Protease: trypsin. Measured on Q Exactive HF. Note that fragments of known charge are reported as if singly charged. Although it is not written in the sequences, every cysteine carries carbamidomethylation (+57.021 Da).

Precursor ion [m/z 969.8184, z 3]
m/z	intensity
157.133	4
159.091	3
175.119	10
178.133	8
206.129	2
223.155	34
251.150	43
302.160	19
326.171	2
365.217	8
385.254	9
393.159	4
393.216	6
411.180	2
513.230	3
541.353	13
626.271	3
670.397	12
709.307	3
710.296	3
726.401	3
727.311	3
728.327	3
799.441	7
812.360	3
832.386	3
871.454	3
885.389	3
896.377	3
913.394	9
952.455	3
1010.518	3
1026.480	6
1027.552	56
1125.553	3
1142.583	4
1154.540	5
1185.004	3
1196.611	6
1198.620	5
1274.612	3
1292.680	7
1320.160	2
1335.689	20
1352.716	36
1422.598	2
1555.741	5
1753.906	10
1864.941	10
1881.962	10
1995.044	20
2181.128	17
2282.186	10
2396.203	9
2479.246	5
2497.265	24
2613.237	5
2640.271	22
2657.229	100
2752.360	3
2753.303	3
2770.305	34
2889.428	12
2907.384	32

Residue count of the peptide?
Its length is 24 residues.

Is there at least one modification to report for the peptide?
Negative.

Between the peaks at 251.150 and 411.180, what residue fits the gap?
Gap of 160.030 observed, consistent with residue mass 160.031 for cysteine (C) with carbamidomethylation.

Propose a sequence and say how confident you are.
{"HLCTNTWIQSTNVPIDVEEERPIR": "near certain"}

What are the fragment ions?
175.119 y1 +R, 385.254 y3 +PI, 541.353 y4 +R, 670.397 y5 +E, 799.441 y6 +E, 1027.552 y8 +VE, 1142.583 y9 +D, 1352.716 y11 +PI, 726.401 y12++ +V, 1753.906 y15 +STN, 1881.962 y16 +Q, 1995.044 y17 +I, 2181.128 y18 +W, 2282.186 y19 +T, 2396.203 y20 +N, 1198.620 y20++, 2497.265 y21 +T, 251.150 b2 +HL, 411.180 b3 +C, 626.271 b5 +TN, 727.311 b6 +T, 913.394 b7 +W, 1026.480 b8 +I, 1154.540 b9 +Q, 1555.741 b13, 1010.518 y8-NH3, 1125.553 y9-NH3, 1335.689 y11-NH3, 1864.941 y16-NH3, 2479.246 y21-H2O, 2640.271 y22-NH3, 2752.360 y23-H2O, 709.307 b6-H2O, 710.296 b6-NH3, 896.377 b7-NH3, 223.155 a2, 326.171 int. PID, 159.091 imm W

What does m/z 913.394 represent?
The signal at m/z 913.394 corresponds to b7, namely the first 7 residues (HLCTNTW), charge 1+.